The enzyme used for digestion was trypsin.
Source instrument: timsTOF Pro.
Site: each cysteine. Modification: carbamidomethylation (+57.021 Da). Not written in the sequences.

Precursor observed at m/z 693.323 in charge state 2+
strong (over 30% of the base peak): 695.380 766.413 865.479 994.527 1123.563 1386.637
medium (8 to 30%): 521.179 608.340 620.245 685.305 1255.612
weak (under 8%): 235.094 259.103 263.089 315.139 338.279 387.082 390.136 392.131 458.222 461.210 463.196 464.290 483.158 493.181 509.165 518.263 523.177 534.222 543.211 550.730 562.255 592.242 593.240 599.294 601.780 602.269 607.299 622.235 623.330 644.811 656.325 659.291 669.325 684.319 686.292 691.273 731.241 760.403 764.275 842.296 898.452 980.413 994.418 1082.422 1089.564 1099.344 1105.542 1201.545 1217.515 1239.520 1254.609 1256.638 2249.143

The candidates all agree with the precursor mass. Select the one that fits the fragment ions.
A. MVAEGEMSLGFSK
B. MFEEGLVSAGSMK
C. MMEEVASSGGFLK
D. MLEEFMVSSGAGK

Candidate C: MMEEVASSGGFLK.

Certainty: 99%
Assignments: 235.094 (a(2)); 263.089 (b(2)); 390.136 (internal MEE); 392.131 (b(3)); 464.290 (y(4)); 493.181 (a(4)); 521.179 (b(4)); 608.340 (y(6)); 620.245 (b(5)); 684.319 (precursor-H2O²⁺); 691.273 (b(6)); 695.380 (y(7)); 766.413 (y(8)); 865.479 (y(9)); 994.527 (y(10)); 1105.542 (y(11)-H2O); 1123.563 (y(11)); 1239.520 (b(12)); 1254.609 (y(12))